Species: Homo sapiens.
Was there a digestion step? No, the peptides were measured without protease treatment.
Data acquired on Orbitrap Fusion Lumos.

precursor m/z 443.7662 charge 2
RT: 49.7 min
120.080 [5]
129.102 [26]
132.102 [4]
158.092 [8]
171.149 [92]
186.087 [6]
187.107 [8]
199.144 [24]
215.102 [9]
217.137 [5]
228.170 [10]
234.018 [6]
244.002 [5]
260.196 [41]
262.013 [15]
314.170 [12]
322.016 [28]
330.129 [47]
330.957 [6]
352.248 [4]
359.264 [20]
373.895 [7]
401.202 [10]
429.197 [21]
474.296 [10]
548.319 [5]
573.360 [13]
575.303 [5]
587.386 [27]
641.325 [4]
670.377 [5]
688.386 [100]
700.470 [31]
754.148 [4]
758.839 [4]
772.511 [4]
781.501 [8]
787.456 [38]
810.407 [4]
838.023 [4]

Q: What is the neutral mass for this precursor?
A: It is 885.518 Da, since (m/z − 1.00728) × 2 gives that value.

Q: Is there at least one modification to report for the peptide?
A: Nope.

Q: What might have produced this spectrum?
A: VVDVDVKL - 0.99

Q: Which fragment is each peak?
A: 132.102 [y1]; 171.149 [a2]; 187.107 [int(VD-CO)]; 199.144 [b2]; 215.102 [int(VD)]; 228.170 [int(VK)]; 260.196 [y2]; 314.170 [b3]; 330.129 [int(DVD)]; 359.264 [y3]; 429.197 [int(VDVD)]; 474.296 [y4]; 573.360 [y5]; 670.377 [y6-H2O]; 688.386 [y6]; 787.456 [y7]

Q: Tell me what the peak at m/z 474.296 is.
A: That peak, m/z 474.296, is y4: the last 4 residues (DVKL), charge 1+.

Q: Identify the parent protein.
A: Kinesin-like protein KIF3B (KIF3B, O15066), residues 31 to 38.

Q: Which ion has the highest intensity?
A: At m/z 688.386: y6, corresponding to the last 6 residues (DVDVKL), charge 1+.